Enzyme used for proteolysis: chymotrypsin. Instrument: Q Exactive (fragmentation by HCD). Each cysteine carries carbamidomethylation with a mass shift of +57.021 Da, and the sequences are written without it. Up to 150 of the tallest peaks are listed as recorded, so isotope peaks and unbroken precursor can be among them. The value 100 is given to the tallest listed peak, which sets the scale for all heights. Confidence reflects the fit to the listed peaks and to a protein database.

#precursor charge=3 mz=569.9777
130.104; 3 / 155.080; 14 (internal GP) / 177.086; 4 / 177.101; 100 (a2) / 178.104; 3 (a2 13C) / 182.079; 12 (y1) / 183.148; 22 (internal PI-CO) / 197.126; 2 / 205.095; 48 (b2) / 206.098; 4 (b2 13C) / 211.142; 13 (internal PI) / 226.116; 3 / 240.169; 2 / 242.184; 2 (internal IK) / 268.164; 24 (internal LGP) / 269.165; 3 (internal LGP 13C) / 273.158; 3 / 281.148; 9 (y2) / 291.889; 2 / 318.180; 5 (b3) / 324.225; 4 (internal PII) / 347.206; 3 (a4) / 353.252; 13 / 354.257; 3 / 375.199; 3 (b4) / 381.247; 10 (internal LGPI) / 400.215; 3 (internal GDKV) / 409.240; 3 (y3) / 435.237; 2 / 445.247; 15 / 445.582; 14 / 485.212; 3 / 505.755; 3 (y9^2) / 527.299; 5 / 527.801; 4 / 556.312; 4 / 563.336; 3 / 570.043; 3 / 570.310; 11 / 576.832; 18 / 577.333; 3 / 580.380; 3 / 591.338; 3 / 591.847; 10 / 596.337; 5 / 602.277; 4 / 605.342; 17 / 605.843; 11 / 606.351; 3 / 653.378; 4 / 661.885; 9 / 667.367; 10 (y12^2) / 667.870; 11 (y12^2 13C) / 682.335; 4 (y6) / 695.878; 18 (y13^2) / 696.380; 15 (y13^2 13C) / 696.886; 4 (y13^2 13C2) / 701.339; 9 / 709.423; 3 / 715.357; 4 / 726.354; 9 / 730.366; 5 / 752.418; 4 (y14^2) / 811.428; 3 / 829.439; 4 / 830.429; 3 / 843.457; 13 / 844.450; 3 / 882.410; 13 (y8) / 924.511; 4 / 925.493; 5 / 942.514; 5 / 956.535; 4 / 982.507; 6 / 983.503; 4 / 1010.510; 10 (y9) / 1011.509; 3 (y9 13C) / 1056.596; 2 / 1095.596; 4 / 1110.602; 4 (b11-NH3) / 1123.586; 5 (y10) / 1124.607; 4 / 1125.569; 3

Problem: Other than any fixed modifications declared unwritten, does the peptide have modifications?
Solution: Negative.

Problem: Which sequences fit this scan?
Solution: GFLGPIIKAETGDKVY
Posterior probability: 0.99

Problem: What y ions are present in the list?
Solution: y1, y2, y3, y6, y8, y9, y10, y12, y13 and y14.